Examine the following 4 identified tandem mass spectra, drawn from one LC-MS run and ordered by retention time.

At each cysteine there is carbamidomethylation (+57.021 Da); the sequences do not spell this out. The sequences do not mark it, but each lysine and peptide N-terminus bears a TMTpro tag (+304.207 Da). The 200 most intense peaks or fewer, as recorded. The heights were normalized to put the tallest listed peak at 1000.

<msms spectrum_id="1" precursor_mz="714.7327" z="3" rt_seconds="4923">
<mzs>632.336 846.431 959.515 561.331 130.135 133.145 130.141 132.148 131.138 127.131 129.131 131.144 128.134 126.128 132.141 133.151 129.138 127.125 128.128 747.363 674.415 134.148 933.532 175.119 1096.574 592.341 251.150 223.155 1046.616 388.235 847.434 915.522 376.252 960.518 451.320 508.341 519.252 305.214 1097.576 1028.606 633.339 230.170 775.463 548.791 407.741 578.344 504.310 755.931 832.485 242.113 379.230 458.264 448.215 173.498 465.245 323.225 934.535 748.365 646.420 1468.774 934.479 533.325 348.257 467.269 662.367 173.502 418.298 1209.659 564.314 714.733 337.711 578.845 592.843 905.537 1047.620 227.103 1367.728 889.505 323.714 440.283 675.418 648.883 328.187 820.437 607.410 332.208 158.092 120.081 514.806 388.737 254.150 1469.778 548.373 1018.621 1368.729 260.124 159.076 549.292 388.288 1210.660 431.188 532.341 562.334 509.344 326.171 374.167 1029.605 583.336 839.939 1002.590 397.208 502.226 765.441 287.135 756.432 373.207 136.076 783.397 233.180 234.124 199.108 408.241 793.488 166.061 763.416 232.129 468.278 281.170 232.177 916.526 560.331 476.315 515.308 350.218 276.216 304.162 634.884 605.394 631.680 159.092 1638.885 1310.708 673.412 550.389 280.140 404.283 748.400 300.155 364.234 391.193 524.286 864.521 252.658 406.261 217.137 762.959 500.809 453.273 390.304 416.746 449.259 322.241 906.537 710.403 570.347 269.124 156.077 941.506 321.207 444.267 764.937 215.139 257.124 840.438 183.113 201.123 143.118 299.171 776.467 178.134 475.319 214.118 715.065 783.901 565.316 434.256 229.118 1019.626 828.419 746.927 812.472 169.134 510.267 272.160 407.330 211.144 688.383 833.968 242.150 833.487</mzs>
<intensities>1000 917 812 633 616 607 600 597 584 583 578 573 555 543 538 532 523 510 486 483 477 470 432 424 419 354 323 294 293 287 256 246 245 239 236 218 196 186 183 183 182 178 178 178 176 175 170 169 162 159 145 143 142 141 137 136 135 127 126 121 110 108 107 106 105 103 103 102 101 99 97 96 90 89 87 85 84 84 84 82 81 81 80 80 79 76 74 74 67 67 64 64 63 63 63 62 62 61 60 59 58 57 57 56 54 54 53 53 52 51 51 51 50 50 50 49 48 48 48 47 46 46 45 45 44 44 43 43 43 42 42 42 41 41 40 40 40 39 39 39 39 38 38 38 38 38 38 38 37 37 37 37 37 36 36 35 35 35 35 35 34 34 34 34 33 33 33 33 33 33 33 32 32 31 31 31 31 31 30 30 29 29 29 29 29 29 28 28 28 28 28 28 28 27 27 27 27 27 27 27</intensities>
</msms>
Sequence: AQGITGTLHLVDLAGSER
Estimated confidence: near certain
Modified residues: only the fixed ones | Molecular formula: C86[13C]7H157N25[15N]2O30 | Protein match: Kinesin-like protein (Kifc2, A0A0G2K857) | Residues: 633-650 | Observed mass: 2141.176 Da | Order not shown by the fragments: none
Identified fragments: reporter 126.128; reporter 127.125; reporter 127.131; reporter 128.128; reporter 128.134; reporter 129.131; reporter 129.138; reporter 130.135; reporter 130.141; reporter 131.138; reporter 131.144; reporter 132.141; reporter 132.148; reporter 133.145; reporter 133.151; reporter 134.148; y1-NH3 158.092; int(TG) 159.076; y1 175.119; int(DL-CO) 201.123; int(IT) 215.139; int(LH-CO) 223.155; int(DL) 229.118; int(TGT-H2O) 242.113; int(LAG) 242.150; int(LH) 251.150; int(GIT-H2O) 254.150; int(TGT) 260.124; int(GIT) 272.160; y2-NH3 287.135; int(QGI) 299.171; int(DLA) 300.155; y2 304.162; tag ion 305.214; int(LVD) 328.187; a1 348.257; int(HLV) 350.218; int(LHL) 364.234; int(ITGT) 373.207; y3-NH3 374.167; b1 376.252; y3 391.193; y4-NH3 431.188; y4 448.215; int(HLVD) 465.245; a2 476.315; y5-NH3 502.226; b2 504.310; y5 519.252; y10^2 548.791; y10^2 M+1 549.292; b3 561.331; b3 M+1 562.334; b9-H2O^2 583.336; b9^2 592.341; b9^2 M+1 592.843; y6 632.336; y6 M+1 633.339; a4 646.420; b10^2 648.883; b4 674.415; b4 M+1 675.418; p^3 714.733; p^3 M+1 715.065; b12-H2O^2 746.927; y7 747.363; y7 M+1 748.365; b12^2 755.931; b12^2 M+1 756.432; b5 775.463; b5 M+1 776.467; b13^2 812.472; y8-H2O 828.419; b6 832.485; b6 M+1 833.487; y8 846.431; y8 M+1 847.434; a7 905.537; a7 M+1 906.537; b7-H2O 915.522; b7-H2O M+1 916.526; b7 933.532; b7 M+1 934.535; y9-H2O 941.506; y9 959.515; y9 M+1 960.518; a8 1018.621; a8 M+1 1019.626; b8-H2O 1028.606; b8-H2O M+1 1029.605; b8 1046.616; b8 M+1 1047.620; y10 1096.574; y10 M+1 1097.576; y11 1209.659; y11 M+1 1210.660; y12 1310.708; y13 1367.728; y13 M+1 1368.729; y14 1468.774; y14 M+1 1469.778; y16 1638.885

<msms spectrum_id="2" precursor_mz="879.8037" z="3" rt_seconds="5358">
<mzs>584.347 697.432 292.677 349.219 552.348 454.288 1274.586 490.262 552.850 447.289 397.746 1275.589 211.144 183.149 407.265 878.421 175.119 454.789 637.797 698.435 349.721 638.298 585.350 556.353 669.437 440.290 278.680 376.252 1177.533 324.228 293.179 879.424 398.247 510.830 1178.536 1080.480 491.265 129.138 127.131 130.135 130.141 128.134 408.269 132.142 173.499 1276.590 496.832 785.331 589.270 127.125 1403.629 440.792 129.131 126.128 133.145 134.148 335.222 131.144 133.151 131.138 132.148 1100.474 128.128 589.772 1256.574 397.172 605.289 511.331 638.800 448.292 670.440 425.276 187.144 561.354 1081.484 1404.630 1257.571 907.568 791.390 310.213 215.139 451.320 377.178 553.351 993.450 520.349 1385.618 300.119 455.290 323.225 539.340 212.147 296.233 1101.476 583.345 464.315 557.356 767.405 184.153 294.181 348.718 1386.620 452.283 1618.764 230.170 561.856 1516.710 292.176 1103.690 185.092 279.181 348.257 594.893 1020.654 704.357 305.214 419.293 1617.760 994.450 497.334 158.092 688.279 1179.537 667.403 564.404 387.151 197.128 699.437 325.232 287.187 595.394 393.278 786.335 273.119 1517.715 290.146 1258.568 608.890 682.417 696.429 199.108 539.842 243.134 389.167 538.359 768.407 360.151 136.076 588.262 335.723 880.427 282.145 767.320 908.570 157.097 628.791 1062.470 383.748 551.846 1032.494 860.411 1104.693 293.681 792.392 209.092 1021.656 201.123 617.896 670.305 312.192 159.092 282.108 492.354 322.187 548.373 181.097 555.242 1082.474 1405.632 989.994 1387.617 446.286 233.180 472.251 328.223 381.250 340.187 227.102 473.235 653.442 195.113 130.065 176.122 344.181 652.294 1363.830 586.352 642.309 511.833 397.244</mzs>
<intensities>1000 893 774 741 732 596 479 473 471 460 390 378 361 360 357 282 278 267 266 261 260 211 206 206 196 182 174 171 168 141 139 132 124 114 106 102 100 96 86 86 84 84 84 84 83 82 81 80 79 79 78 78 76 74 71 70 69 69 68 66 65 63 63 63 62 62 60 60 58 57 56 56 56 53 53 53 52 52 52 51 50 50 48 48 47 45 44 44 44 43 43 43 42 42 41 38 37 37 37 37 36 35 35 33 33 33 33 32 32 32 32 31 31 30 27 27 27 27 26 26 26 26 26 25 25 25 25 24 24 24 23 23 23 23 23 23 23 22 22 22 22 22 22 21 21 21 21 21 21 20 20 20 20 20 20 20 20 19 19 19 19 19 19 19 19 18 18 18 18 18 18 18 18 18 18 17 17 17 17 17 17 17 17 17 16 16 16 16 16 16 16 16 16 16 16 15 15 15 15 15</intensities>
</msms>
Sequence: AAHLPLLTIEPPSDSSVDLSDR
Estimated confidence: near certain
Modified residues: only the fixed ones | Molecular formula: C109[13C]7H190N28[15N]2O39 | Observed mass: 2636.389 Da | Order not shown by the fragments: D14-S15
Identified fragments: reporter 126.128; reporter 127.125; reporter 127.131; reporter 128.128; reporter 128.134; reporter 129.131; reporter 129.138; reporter 130.135; reporter 130.141; reporter 131.138; reporter 131.144; reporter 132.142; reporter 132.148; reporter 133.145; reporter 133.151; reporter 134.148; int(PS-CO) 157.097; y1-NH3 158.092; y1 175.119; y1 M+1 176.122; int(LP-CO) 183.149; int(LP-CO) M+1 184.153; int(PS) 185.092; int(LT-CO) 187.144; int(PP) 195.113; int(LT-H2O) 197.128; int(EP-CO) 199.108; int(LS) 201.123; int(EP-H2O) 209.092; int(LP) 211.144; int(LP) M+1 212.147; int(LT) 215.139; int(EP) 227.102; int(IE) 243.134; y2-NH3 273.119; int(PSD-H2O) 282.108; int(PPS) 282.145; y2 290.146; b3^2 292.677; b3^2 M+1 293.179; b3^2 M+2 293.681; int(PSD) 300.119; tag ion 305.214; int(LLT-H2O) 310.213; int(AHL) 322.187; int(LPL) 324.228; int(LPL) M+1 325.232; int(LLT) 328.223; int(IEP) 340.187; int(TIE) 344.181; a1 348.257; b4^2 349.219; b4^2 M+1 349.721; y3-NH3 360.151; b1 376.252; y3 377.178; int(PSDS) 387.151; int(DSSV) 389.167; int(PPSD) 397.172; b5^2 397.746; b5^2 M+1 398.247; a2 419.293; int(PLLT) 425.276; b2 447.289; b2 M+1 448.292; b6^2 454.288; b6^2 M+1 454.789; b6^2 M+2 455.290; y4-H2O 472.251; y4-NH3 473.235; y4 490.262; y4 M+1 491.265; b7^2 510.830; b7^2 M+1 511.331; b7^2 M+2 511.833; int(PLLTI) 538.359; b8-H2O^2 552.348; b8-H2O^2 M+1 552.850; b8-H2O^2 M+2 553.351; a3 556.353; a3 M+1 557.356; b8^2 561.354; b8^2 M+1 561.856; b3 584.347; b3 M+1 585.350; b3 M+2 586.352; y5-NH3 588.262; y11^2 589.270; y11^2 M+1 589.772; y5 605.289; b9-H2O^2 608.890; b9^2 617.896; y12-H2O^2 628.791; y12^2 637.797; y12^2 M+1 638.298; y12^2 M+2 638.800; int(PLLTIE) 667.403; a4 669.437; a4 M+1 670.440; b10^2 682.417; b4 697.432; b4 M+1 698.435; b4 M+2 699.437; y6 704.357; y7 791.390; y7 M+1 792.392; y8-H2O 860.411; b6 907.568; b6 M+1 908.570; y9 993.450; y9 M+1 994.450; b7 1020.654; b7 M+1 1021.656; y10-H2O 1062.470; y10 1080.480; y10 M+1 1081.484; b8-H2O 1103.690; b8-H2O M+1 1104.693; y11 1177.533; y11 M+1 1178.536; y11 M+2 1179.537; y12-H2O 1256.574; y12-H2O M+1 1257.571; y12-H2O M+2 1258.568; y12 1274.586; y12 M+1 1275.589; y12 M+2 1276.590; b10 1363.830; y13-H2O 1385.618; y13-H2O M+1 1386.620; y13-H2O M+2 1387.617; y13 1403.629; y13 M+1 1404.630; y13 M+2 1405.632; y14 1516.710; y14 M+1 1517.715; y15 1617.760; y15 M+1 1618.764

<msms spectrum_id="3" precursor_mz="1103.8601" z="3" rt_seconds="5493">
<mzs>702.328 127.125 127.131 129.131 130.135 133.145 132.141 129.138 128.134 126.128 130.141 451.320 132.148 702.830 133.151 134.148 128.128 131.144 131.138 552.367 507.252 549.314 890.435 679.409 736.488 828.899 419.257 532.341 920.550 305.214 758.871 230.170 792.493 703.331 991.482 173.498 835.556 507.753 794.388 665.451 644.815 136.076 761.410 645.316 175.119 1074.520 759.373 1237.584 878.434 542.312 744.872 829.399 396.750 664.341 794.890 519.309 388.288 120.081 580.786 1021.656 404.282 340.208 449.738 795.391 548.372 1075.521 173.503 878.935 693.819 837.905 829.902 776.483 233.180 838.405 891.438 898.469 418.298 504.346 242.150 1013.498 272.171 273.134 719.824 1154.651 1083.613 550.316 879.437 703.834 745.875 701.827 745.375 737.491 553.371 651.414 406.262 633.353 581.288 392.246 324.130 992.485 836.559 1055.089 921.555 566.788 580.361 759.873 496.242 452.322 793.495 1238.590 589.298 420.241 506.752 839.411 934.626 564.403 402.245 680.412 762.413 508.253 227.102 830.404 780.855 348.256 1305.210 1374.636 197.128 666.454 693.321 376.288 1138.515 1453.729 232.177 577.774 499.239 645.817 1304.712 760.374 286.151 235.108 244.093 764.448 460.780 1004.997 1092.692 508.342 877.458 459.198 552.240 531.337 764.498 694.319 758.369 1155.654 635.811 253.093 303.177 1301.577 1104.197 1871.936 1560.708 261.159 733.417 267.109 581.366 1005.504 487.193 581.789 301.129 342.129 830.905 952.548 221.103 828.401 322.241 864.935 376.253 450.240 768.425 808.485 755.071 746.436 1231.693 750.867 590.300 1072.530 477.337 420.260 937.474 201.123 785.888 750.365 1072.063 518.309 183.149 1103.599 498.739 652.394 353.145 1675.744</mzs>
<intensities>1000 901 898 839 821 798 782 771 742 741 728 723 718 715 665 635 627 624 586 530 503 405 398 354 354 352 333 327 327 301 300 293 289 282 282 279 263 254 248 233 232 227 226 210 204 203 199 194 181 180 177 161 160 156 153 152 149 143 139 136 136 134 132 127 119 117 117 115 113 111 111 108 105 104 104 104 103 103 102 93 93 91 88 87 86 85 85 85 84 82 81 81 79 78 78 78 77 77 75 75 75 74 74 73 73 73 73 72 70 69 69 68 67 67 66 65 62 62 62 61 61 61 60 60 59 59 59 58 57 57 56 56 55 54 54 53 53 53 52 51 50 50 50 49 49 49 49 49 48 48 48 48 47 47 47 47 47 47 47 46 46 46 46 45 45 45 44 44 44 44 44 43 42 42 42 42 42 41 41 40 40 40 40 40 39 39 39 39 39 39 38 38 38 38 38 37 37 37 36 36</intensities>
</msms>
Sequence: NIFLQYASTEVDGEHYM(ox)TPEDFVQR
Estimated confidence: near certain
Modified residues: oxidation on M17 | Molecular formula: C141[13C]7H218N34[15N]2O48S | Observed mass: 3308.558 Da | Order not shown by the fragments: S8-E14, P19-E20
Identified fragments: immonium F 120.081; reporter 126.128; reporter 127.125; reporter 127.131; reporter 128.128; reporter 128.134; reporter 129.131; reporter 129.138; reporter 130.135; reporter 130.141; reporter 131.138; reporter 131.144; reporter 132.141; reporter 132.148; reporter 133.145; reporter 133.151; reporter 134.148; immonium Y 136.076; y1 175.119; y2-NH3 286.151; y2 303.177; tag ion 305.214; int(GEH) 324.130; int(PED) 342.129; y3 402.245; b1 419.257; b1 M+1 420.260; int(GEHY) 487.193; y8^2 496.242; a2 504.346; b2 532.341; y4 549.314; y4 M+1 550.316; a3 651.414; y5 664.341; b3 679.409; b3 M+1 680.412; y11^2 719.824; a4 764.498; b4 792.493; b4 M+1 793.495; y7 890.435; y7 M+1 891.438; b5 920.550; b5 M+1 921.555; y8 991.482; y8 M+1 992.485; b15^2 1004.997; b15^2 M+1 1005.504; y9-CH4SO 1074.520; y9-CH4SO M+1 1075.521; b6 1083.613; y9 1138.515; b7 1154.651; b7 M+1 1155.654; y10-CH4SO 1237.584; y10-CH4SO M+1 1238.590; y10 1301.577; y11-CH4SO 1374.636; y13-CH4SO 1560.708; b14 1871.936

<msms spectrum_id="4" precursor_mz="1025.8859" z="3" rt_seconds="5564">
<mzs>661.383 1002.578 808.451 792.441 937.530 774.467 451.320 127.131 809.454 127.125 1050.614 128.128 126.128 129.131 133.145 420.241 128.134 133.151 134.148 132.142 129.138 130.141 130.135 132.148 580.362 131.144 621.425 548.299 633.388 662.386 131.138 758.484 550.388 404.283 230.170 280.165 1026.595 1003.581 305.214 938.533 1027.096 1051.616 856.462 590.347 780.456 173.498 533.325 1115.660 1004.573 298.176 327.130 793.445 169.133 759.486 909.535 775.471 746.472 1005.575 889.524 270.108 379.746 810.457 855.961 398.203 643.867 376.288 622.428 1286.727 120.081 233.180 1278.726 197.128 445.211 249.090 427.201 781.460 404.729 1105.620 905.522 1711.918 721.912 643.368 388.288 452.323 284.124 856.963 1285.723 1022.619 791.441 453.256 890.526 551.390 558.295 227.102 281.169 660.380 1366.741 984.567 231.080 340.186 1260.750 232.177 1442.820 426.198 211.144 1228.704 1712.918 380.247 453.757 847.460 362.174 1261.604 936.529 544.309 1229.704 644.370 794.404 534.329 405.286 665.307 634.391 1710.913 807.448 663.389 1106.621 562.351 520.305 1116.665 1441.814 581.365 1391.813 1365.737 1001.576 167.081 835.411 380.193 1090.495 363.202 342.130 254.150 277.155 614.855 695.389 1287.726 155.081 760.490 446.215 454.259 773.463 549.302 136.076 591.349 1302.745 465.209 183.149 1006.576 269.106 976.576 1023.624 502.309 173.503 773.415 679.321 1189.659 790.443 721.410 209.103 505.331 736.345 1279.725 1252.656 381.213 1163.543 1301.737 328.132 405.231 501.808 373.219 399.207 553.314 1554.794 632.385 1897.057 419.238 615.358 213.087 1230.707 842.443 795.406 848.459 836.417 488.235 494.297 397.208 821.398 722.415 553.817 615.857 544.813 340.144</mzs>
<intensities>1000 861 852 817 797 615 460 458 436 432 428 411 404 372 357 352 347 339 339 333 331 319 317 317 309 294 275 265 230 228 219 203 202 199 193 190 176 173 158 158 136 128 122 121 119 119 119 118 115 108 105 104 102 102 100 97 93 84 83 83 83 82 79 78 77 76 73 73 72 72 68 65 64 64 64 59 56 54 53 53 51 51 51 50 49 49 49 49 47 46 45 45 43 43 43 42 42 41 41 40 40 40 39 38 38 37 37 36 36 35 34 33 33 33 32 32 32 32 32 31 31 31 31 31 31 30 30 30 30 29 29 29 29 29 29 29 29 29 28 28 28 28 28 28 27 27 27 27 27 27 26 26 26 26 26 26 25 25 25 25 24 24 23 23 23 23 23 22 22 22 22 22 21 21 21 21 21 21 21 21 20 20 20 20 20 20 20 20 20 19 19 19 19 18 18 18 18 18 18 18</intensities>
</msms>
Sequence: VEGAFPVTM(ox)LPGDGVGPELMHAVK
Estimated confidence: near certain
Modified residues: oxidation on M9 | Molecular formula: C126[13C]14H225N29[15N]4O39S2 | Protein match: Isocitrate dehydrogenase [NAD] subunit beta, mitochondrial (Idh3B, Q68FX0) | Residues: 45-68 | Observed mass: 3074.636 Da | Order not shown by the fragments: P6-T8, P11-D13, G14-V15, P17-E18
Identified fragments: immonium F 120.081; reporter 126.128; reporter 127.125; reporter 127.131; reporter 128.128; reporter 128.134; reporter 129.131; reporter 129.138; reporter 130.135; reporter 130.141; reporter 131.138; reporter 131.144; reporter 132.142; reporter 132.148; reporter 133.145; reporter 133.151; reporter 134.148; int(VGP) 254.150; int(PGD) 270.108; int(PVT-H2O) 280.165; int(PVT-H2O) M+1 281.169; int(GPE) 284.124; int(PVT) 298.176; tag ion 305.214; int(PGDG) 327.130; int(PGDG) M+1 328.132; int(MHA) 340.144; int(PEL) 340.186; int(TM(ox)L) 362.174; a1 376.288; y4^2 379.746; y4^2 M+1 380.247; int(GPEL) 397.208; b1 404.283; b1 M+1 405.286; int(PGDGV) 426.198; int(PVTM(ox)) 445.211; int(PVTM(ox)) M+1 446.215; y1 451.320; y1 M+1 452.323; y6^2 501.808; y6^2 M+1 502.309; a2 505.331; b2 533.325; b2 M+1 534.329; y2 550.388; y2 M+1 551.390; int(PVTM(ox)L) 558.295; a3 562.351; b3 590.347; b3 M+1 591.349; y8^2 614.855; y8^2 M+1 615.358; y8^2 M+2 615.857; y3 621.425; y3 M+1 622.428; a4 633.388; a4 M+1 634.391; y9^2 643.368; y9^2 M+1 643.867; y9^2 M+2 644.370; b4 661.383; b4 M+1 662.386; b4 M+2 663.389; int(PELMHA) 679.321; y11^2 721.410; y4 758.484; y4 M+1 759.486; y4 M+2 760.490; a5 780.456; a5 M+1 781.460; b5-H2O 790.443; b5 808.451; b5 M+1 809.454; b5 M+2 810.457; y14^2 855.961; y14^2 M+1 856.462; y14^2 M+2 856.963; y5 889.524; y5 M+1 890.526; b8 1105.620; b8 M+1 1106.621; y8 1228.704; y8 M+1 1229.704; y8 M+2 1230.707; b9 1252.656; y9 1285.723; y9 M+1 1286.727; y9 M+2 1287.726; b10-CH4SO 1301.737; b10-CH4SO M+1 1302.745; b10 1365.737; b10 M+1 1366.741; y11 1441.814; y11 M+1 1442.820; y14 1710.913; y14 M+1 1711.918; y14 M+2 1712.918

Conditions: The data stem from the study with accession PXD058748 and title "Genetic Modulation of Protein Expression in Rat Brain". Species sampled: Rattus norvegicus. Cleavage enzyme: trypsin. Mass spectrometer Orbitrap Fusion, fragmentation HCD.